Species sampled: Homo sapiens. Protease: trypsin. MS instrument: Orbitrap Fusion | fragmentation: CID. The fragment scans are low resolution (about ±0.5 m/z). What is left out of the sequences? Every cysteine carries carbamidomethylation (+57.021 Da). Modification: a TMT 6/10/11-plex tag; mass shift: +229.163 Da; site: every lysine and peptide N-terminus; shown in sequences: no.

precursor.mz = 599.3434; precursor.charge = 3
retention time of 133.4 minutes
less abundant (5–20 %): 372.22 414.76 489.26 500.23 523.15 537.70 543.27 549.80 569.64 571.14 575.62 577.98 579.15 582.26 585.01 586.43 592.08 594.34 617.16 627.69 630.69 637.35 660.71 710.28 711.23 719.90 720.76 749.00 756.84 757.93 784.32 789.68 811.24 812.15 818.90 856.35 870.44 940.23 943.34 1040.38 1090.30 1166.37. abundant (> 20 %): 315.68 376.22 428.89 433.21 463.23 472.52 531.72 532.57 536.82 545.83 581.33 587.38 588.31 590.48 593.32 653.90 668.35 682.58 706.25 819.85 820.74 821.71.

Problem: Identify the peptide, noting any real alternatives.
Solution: REDLISFLCGK (prob. 99%)

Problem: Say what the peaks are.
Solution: 593.32 is y3 | 545.83 is b7^2+ | 682.58 is b9^2+ | 433.21 is y2 | 315.68 is b3^2+ | 376.22 is y1 | 536.82 is b7-18^2+ | 472.52 is b6^2+ | 706.25 is y4 or y10^2+ | 428.89 is b5^2+ | 372.22 is b4^2+ | 856.35 is b5 | 594.34 is y3 M+1 | 943.34 is b6

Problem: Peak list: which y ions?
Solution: y1, y2 and y3.

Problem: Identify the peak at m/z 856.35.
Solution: At m/z 856.35 the ion is b5, which denotes the first 5 residues (REDLI), charge 1+.

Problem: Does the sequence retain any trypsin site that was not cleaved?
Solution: 1, C-terminal to R1.

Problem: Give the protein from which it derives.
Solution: HUWE1-associated protein modifying stress responses 1 (HAPSTR1, Q14CZ0), residues 140 to 150 (not unique: other genes encoding it, 1).